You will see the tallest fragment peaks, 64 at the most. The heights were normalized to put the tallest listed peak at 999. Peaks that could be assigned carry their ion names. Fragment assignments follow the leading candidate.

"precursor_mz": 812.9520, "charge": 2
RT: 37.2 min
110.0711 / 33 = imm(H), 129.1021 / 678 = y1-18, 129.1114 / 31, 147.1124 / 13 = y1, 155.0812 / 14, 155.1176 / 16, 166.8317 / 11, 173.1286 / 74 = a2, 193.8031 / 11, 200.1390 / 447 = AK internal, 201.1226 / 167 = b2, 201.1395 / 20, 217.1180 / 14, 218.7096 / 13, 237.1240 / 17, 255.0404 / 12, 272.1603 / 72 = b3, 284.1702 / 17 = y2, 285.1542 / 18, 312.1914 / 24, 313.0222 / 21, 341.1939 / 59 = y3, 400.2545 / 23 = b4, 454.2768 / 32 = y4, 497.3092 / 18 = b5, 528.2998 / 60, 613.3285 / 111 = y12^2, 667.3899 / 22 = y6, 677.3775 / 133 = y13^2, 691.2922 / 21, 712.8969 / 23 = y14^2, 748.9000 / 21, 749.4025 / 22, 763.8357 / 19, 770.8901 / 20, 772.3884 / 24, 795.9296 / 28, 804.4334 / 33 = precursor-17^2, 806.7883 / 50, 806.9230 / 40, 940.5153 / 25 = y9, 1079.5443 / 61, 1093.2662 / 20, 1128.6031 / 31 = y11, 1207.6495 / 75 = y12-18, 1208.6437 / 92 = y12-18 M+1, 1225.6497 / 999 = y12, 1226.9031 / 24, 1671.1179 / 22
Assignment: SLAKPSTSSVNVLGHK
Match probability: 99%
Cleavages seen: 10 of 15 | From protein: A-kinase anchor protein 11 (AKAP11, Q9UKA4) | Protein positions: 244-259 | Organism: Homo sapiens | Residues whose order the peaks leave open: S1-L2, S6-T7, S8-V10, N11-V12

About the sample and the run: The analysed material came from Homo sapiens. Digestion of the proteins employed trypsin. Which fragmentation method? HCD.